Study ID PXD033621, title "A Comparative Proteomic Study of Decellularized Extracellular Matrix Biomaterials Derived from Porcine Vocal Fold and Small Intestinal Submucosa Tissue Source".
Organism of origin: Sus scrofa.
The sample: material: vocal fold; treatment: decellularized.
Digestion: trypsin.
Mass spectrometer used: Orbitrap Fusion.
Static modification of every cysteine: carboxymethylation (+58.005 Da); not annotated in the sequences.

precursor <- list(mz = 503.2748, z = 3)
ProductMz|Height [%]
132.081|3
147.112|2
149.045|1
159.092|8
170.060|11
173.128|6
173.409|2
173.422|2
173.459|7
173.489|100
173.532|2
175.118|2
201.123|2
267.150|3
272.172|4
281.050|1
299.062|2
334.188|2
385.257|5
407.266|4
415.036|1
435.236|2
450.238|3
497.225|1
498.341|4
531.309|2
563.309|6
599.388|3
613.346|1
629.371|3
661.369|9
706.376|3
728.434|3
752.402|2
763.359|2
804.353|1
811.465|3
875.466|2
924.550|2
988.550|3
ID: WPVHLM[+15.9949]ETLLPR
Confidence: almost certain
Backbone bonds with an ion: 10 of 11
Neutral mass: 1506.803 Da
Stretches of unproven order: P2-V3
Peak identities: [(175.118, "y1"), (272.172, "y2"), (385.257, "y3"), (498.341, "y4"), (599.388, "y5"), (728.434, "y6"), (875.466, "y7"), (988.550, "y8"), (563.309, "y9(2+)"), (661.369, "y11(2+)"), (811.465, "y7-64"), (924.550, "y8-64"), (531.309, "y9-64(2+)"), (629.371, "y11-64(2+)"), (334.188, "int PVH"), (159.092, "immonium W")]